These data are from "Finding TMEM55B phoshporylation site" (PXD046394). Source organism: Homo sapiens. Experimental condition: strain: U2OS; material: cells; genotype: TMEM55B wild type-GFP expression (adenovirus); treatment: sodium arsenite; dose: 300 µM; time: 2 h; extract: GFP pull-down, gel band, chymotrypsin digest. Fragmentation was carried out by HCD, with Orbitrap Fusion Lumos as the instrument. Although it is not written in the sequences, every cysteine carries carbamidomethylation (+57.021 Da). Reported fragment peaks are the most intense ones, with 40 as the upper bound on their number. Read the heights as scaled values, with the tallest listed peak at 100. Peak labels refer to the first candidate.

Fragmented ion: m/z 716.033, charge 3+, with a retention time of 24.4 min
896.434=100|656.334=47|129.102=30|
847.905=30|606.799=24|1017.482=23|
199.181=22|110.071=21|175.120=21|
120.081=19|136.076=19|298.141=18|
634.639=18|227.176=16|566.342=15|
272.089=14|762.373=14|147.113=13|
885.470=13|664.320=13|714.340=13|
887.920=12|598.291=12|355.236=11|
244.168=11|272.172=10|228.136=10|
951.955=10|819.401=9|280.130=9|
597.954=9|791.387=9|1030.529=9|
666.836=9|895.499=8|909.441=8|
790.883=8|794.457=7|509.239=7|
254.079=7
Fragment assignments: 175.12 is y1; 199.18 is a2; 227.18 is b2; 272.17 is y2; 355.24 is b3; 597.95 is y19^3+; 598.29 is y12-NH3^2+; 606.80 is y12^2+; 656.33 is y13^2+; 762.37 is y15^2+; 790.88 is y16^2+; 791.39 is y16^2+ isotope; 819.40 is y17^2+; 847.91 is y18^2+; 887.92 is y19-NH3^2+; 896.43 is y19^2+; 909.44 is y8-NH3; 951.96 is y20-NH3^2+
Candidates:
1) LLQPGGGPDVGTGAPRPGCSPR - strong
Modified residues: only the fixed ones | Formula: C90H148N30O29S | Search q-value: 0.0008 | Protein match: Torsin-4A (TOR4A, Q9NXH8) | Order not fixed by the main ion series: P8-D9, G11-S20